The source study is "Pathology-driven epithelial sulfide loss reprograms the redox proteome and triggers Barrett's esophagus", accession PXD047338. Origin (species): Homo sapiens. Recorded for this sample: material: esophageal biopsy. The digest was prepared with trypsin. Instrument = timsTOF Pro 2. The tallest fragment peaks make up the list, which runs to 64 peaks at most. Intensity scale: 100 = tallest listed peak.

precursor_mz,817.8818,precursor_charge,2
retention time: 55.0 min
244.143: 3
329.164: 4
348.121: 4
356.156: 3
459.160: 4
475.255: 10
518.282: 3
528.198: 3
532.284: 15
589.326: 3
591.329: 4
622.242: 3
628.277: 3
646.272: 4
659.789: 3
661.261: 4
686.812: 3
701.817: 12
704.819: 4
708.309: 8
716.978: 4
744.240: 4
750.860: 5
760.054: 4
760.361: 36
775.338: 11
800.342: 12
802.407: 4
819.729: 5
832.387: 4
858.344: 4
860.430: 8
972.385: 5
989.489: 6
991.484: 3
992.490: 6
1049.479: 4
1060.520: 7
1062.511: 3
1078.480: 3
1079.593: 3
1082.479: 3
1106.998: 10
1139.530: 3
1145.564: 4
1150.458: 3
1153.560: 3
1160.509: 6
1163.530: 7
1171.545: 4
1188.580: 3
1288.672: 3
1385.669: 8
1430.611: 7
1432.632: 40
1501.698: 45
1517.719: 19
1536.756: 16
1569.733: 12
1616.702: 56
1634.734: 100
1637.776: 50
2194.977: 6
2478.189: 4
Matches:
  EAM[Oxidation]VQAEEAAAEITR | probable
Modified residues: oxidation on M3
Monoisotopic mass: 1633.7618 Da
Precursor mass error: -7.8 ppm
Matched intensity: 6%
Bonds covered: 6 of 14
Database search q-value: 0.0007
Source protein: Nucleolar protein 56 (NOP56, O00567)
Taxon: Homo sapiens
Observed mass: 1633.749 Da
Order taken from the database: E1-M3, E8-A10, A11-R15
Peak labels: 589.33 y(5) | 989.49 y(9) | 1060.52 y(10) | 1188.58 y(11) | 348.12 b(3) | 775.34 b(7) | 1171.55 y(11)-NH3 | 628.28 b(6)-H2O